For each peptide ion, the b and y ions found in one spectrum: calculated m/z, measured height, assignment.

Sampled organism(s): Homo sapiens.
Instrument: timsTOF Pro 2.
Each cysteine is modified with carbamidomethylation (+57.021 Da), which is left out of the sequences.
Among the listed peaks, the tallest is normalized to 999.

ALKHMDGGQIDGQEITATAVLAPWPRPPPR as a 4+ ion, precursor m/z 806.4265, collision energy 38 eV
526.271 = 695 (b10^2+); 537.304 = 637 (y9^2+); 593.846 = 159 (y10^2+); 643.380 = 999 (y11^2+); 676.325 = 304 (b13^2+);
678.899 = 666 (y12^2+); 696.350 = 159 (b6); 729.422 = 159 (y13^2+); 740.846 = 348 (b14^2+); 764.941 = 680 (y14^2+);
815.465 = 594 (y15^2+); 847.912 = 622 (b16^2+); 936.528 = 174 (y17^2+); 938.451 = 362 (b9)

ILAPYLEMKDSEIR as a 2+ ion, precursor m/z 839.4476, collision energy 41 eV
504.278 = 187 (y4); 619.305 = 156 (y5); 747.400 = 359 (y6); 800.455 = 890 (b7); 878.440 = 999 (y7);
1120.567 = 390 (y9); 1451.720 = 172 (y12)

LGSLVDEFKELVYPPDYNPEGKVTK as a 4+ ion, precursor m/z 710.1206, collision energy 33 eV
371.229 = 371 (b4); 379.724 = 590 (y7^2+); 470.297 = 476 (b5); 518.277 = 190 (y9^2+); 532.345 = 314 (y5);
559.790 = 419 (b10^2+); 575.791 = 790 (y10^2+); 616.332 = 999 (b11^2+); 624.317 = 438 (y11^2+); 672.843 = 552 (y12^2+);
714.367 = 247 (b7); 754.375 = 219 (y13^2+); 758.441 = 457 (y7); 860.451 = 409 (y15^2+); 861.435 = 95 (b8);
872.484 = 352 (y8); 989.530 = 95 (b9); 1035.547 = 219 (y9); 1118.573 = 200 (b10); 1153.565 = 105 (b20^2+);
1247.627 = 542 (y11); 1330.725 = 380 (b12); 1344.679 = 105 (y12)

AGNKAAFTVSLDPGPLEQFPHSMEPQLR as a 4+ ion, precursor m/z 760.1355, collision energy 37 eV
442.241 = 116 (b5); 474.251 = 511 (b10^2+); 513.278 = 302 (b6); 513.314 = 999 (y4); 547.774 = 267 (y9^2+);
588.306 = 116 (b12^2+); 621.308 = 244 (y10^2+); 642.357 = 674 (y5); 660.346 = 709 (b7); 761.394 = 302 (b8);
773.397 = 244 (y6); 854.927 = 639 (y14^2+); 860.429 = 116 (y7); 860.462 = 558 (b9); 883.438 = 488 (y15^2+);
931.965 = 546 (y16^2+); 947.495 = 302 (b10); 989.478 = 697 (y17^2+); 1089.536 = 476 (y19^2+); 1094.541 = 453 (y9);
1175.605 = 372 (b12); 1241.609 = 476 (y10)

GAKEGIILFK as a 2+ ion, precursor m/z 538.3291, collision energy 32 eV
257.161 = 884 (b3); 294.181 = 999 (y2); 386.203 = 743 (b4); 407.265 = 128 (y3); 520.349 = 307 (y4);
556.309 = 704 (b6); 669.393 = 410 (b7); 690.455 = 333 (y6); 782.477 = 320 (b8); 819.497 = 487 (y7);
947.592 = 704 (y8)

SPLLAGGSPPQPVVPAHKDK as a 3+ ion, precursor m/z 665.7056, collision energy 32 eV
298.176 = 111 (b3); 348.195 = 559 (y6^2+); 390.235 = 268 (y3); 411.260 = 347 (b4); 447.264 = 111 (y8^2+);
482.297 = 217 (b5); 495.790 = 254 (y9^2+); 527.294 = 282 (y4); 539.319 = 97 (b6); 559.819 = 106 (y10^2+);
596.340 = 120 (b7); 598.331 = 204 (y5); 608.346 = 199 (y11^2+); 656.872 = 999 (y12^2+); 683.372 = 236 (b8);
695.383 = 897 (y6); 700.388 = 296 (y13^2+); 728.899 = 231 (y14^2+); 757.410 = 351 (y15^2+); 780.425 = 130 (b9);
792.928 = 176 (y16^2+); 794.452 = 227 (y7); 849.470 = 347 (y17^2+); 893.520 = 351 (y8); 906.012 = 264 (y18^2+);
954.539 = 46 (y19^2+); 990.573 = 444 (y9); 1005.536 = 162 (b11); 1102.589 = 46 (b12); 1118.632 = 208 (y10);
1201.658 = 46 (b13); 1215.684 = 46 (y11); 1312.737 = 166 (y12)

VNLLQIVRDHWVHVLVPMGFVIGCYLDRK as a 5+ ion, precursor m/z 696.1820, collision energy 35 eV
303.214 = 571 (y2); 347.698 = 272 (y5^2+); 418.241 = 350 (y3); 456.224 = 545 (y7^2+); 512.766 = 856 (y8^2+);
531.325 = 285 (y4); 562.300 = 143 (y9^2+); 664.345 = 999 (y11^2+); 737.420 = 454 (b12^2+); 778.392 = 389 (y13^2+);
827.926 = 895 (y14^2+); 854.419 = 571 (y6); 911.440 = 700 (y7); 912.026 = 558 (b15^2+); 961.560 = 130 (b16^2+);
1024.524 = 765 (y8); 1270.661 = 169 (y10)

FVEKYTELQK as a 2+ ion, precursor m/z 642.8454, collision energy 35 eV
247.144 = 999 (b2); 376.187 = 313 (b3); 388.255 = 596 (y3); 618.346 = 212 (y5); 667.345 = 101 (b5);
781.409 = 121 (y6); 897.435 = 424 (b7); 909.504 = 414 (y7); 1010.519 = 333 (b8); 1038.547 = 404 (y8);
1138.578 = 272 (b9)

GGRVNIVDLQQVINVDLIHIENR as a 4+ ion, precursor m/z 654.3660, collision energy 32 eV
299.177 = 342 (b6^2+); 334.677 = 999 (y5^2+); 406.225 = 630 (b8^2+); 418.204 = 438 (y3); 462.767 = 342 (b9^2+);
484.263 = 150 (b5); 597.347 = 506 (b6); 668.347 = 150 (y5); 811.442 = 315 (b8); 924.526 = 397 (b9);
1009.543 = 150 (y8); 1009.555 = 137 (y17^2+); 1434.806 = 137 (y12)

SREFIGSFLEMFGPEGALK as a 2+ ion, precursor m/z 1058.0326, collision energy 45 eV
373.183 = 964 (b3); 388.255 = 999 (y4); 520.251 = 946 (b4); 633.336 = 350 (b5); 671.372 = 719 (y7);
949.481 = 175 (y9); 1037.542 = 648 (b9); 1191.608 = 386 (y11); 1297.625 = 193 (b11); 1444.693 = 228 (b12);
1501.714 = 736 (b13)

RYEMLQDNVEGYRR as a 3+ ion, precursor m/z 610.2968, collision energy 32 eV
276.156 = 342 (y4^2+); 320.172 = 57 (b2); 390.212 = 175 (y6^2+); 447.233 = 999 (y7^2+); 449.214 = 289 (b3);
468.716 = 110 (b7^2+); 494.283 = 381 (y3); 525.737 = 101 (b8^2+); 551.305 = 193 (y4); 575.271 = 105 (b9^2+);
580.255 = 451 (b4); 668.304 = 44 (b11^2+); 680.347 = 175 (y5); 693.339 = 381 (b5); 755.359 = 149 (y12^2+);
821.397 = 237 (b6); 827.886 = 66 (b13^2+); 836.891 = 105 (y13^2+); 893.459 = 123 (y7); 936.424 = 193 (b7);
1008.486 = 184 (y8); 1050.467 = 158 (b8); 1278.578 = 329 (b10); 1335.600 = 140 (b11)